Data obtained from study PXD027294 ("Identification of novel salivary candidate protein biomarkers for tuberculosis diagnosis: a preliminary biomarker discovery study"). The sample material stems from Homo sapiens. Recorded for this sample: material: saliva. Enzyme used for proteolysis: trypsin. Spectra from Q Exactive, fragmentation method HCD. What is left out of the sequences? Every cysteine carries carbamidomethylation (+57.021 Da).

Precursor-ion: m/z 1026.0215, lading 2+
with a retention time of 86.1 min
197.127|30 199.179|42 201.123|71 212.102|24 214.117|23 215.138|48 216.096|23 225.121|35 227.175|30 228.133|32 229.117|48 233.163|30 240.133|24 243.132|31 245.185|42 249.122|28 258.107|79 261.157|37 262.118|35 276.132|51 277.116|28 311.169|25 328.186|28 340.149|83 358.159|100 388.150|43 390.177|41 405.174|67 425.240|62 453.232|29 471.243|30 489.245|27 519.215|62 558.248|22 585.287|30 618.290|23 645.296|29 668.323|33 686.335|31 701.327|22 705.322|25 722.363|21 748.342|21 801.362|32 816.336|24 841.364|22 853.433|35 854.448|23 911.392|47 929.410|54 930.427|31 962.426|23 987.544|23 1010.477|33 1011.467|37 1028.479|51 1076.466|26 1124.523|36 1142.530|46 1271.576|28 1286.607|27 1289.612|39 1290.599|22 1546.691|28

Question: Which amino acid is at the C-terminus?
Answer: Leucine or isoleucine, written L/I.

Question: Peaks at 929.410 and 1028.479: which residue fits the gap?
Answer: Taking the difference yields 99.069, in agreement with valine (V), residue mass 99.068.

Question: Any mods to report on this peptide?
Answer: The answer is no.

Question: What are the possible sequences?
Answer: ELDINTDGAVNFQEFLIL [0.99]

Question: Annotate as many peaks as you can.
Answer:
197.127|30[?] 199.179|42[?] 201.123|71[internal-LD-CO] 212.102|24[?] 214.117|23[internal-VN] 215.138|48[a2] 216.096|23[internal-NT] 225.121|35[b2-H2O] 227.175|30[y2-H2O] 228.133|32[internal-IN] 229.117|48[internal-LD] 233.163|30[internal-FL-CO] 240.133|24[?] 243.132|31[b2] 245.185|42[y2] 249.122|28[internal-EF-CO] 258.107|79[internal-QE] 261.157|37[internal-FL] 262.118|35[internal-NF] 276.132|51[internal-FQ] 277.116|28[internal-EF] 311.169|25[?] 328.186|28[?] 340.149|83[b3-H2O] 358.159|100[b3] 388.150|43[?] 390.177|41[internal-NFQ] 405.174|67[internal-FQE] 425.240|62[?] 453.232|29[b4-H2O] 471.243|30[b4] 489.245|27[internal-VNFQ] 519.215|62[internal-NFQE] 558.248|22[?] 585.287|30[b5] 618.290|23[?] 645.296|29[?] 668.323|33[b6-H2O] 686.335|31[b6] 701.327|22[?] 705.322|25[?] 722.363|21[?] 748.342|21[?] 801.362|32[b7] 816.336|24[?] 841.364|22[b8-NH3] 853.433|35[?] 854.448|23[?] 911.392|47[b9-H2O] 929.410|54[b9] 930.427|31[?] 962.426|23[?] 987.544|23[?] 1010.477|33[b10-H2O] 1011.467|37[b10-NH3] 1028.479|51[b10] 1076.466|26[?] 1124.523|36[b11-H2O] 1142.530|46[b11] 1271.576|28[b12-H2O] 1286.607|27[?] 1289.612|39[b12] 1290.599|22[?] 1546.691|28[b14]

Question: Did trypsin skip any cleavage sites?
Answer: Missed cleavages: none.

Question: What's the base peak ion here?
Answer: For m/z 358.159, the assignment is b3: the first 3 residues (ELD), charge 1+.

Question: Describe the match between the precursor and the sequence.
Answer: Expected m/z 1026.0202; deviation +1.2 ppm.

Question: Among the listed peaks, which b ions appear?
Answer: b2, b3, b4, b5, b6, b7, b9, b10, b11, b12 and b14.